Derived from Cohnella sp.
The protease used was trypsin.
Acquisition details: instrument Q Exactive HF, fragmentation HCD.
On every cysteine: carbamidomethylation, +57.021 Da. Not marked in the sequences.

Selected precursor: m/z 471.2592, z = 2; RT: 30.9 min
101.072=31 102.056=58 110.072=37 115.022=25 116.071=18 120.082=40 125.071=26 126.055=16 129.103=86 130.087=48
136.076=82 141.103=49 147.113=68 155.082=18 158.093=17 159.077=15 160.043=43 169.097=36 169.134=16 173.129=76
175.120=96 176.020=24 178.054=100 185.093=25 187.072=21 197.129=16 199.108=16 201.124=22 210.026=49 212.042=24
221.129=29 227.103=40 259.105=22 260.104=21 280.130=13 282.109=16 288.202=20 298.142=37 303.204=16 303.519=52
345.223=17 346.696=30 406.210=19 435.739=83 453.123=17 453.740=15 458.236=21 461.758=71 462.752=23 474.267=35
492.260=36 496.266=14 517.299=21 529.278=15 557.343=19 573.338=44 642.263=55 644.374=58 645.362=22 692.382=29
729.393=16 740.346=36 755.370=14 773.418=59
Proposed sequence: APEAVEAVR 0.99
PTMs: none | Calculated mass: 940.4978 Da | Precursor mass error: +6.4 ppm | Explained intensity: 27% | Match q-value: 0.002 | Residues whose order the peaks leave open: A7-V8
Peak assignments:
Imm-E 102.056
a2 141.103
y1-17 158.093
b2 169.097
y1 175.120
b3-18 280.130
b3 298.142
y3 345.223
y8^2 435.739
y4 474.267
y5 573.338
y6 644.374
y7 773.418